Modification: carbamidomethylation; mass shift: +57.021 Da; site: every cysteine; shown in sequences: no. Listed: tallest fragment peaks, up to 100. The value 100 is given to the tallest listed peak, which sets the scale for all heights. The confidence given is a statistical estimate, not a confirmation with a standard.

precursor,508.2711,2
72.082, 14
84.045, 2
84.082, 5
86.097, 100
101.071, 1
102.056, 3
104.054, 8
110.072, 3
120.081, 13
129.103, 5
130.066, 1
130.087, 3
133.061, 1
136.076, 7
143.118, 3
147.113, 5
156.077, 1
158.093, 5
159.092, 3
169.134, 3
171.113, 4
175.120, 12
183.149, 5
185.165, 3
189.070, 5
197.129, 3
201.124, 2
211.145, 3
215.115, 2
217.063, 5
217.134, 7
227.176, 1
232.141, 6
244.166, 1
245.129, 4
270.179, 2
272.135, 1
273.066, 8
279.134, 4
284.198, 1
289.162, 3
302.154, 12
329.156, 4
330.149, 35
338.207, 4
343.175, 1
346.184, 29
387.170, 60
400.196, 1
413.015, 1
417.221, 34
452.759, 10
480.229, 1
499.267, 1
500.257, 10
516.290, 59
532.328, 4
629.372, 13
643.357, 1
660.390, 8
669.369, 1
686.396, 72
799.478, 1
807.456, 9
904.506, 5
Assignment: (fo)-GMIGIVAGGGR
Conf.: highly likely
Modifications: formylation on the N-terminus
Chemical formula: C42H74N14O13S
Calculated monoisotopic mass: 1014.5280 Da
Explained intensity: 78%
Cleavages seen: 9 of 10
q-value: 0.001
Protein: 60S ribosomal protein L2 (SMACR_08848, A0A8S8ZX45)
Fragment annotation: {"72.082": "Imm-V", "86.097": "Imm-L/I", "104.054": "Imm-M", "143.118": "IG-28 internal", "158.093": "y1-17", "171.113": "IG internal", "175.120": "y1", "189.070": "a2", "215.115": "y2-17", "217.063": "b2", "232.141": "y2", "270.179": "GIV internal", "272.135": "y3-17", "284.198": "IGI internal", "289.162": "y3", "302.154": "a3", "329.156": "y4-17", "330.149": "b3", "346.184": "y4", "387.170": "b4", "400.196": "y5-17", "417.221": "y5", "499.267": "prec-18(2+)", "500.257": "b5", "516.290": "y6", "629.372": "y7", "669.369": "y8-17", "686.396": "y8", "799.478": "y9"}

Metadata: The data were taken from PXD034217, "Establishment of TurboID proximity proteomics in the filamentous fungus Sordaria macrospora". Origin (species): Sordaria macrospora. Recorded for this sample: material: mycelium; medium: Sordaria Westergaard's medium with 50 nM biotin and 40 mg/L arginine; time: 4 days growth; treatment: biotin boost 10 µM, 30 min; extract: biotin affinity purification (Strep-Tactin). Proteins were digested with trypsin. Which instrument? Q Exactive HF. Multiply charged fragments may be listed at their singly charged m/z, since the data were charge-deconvoluted.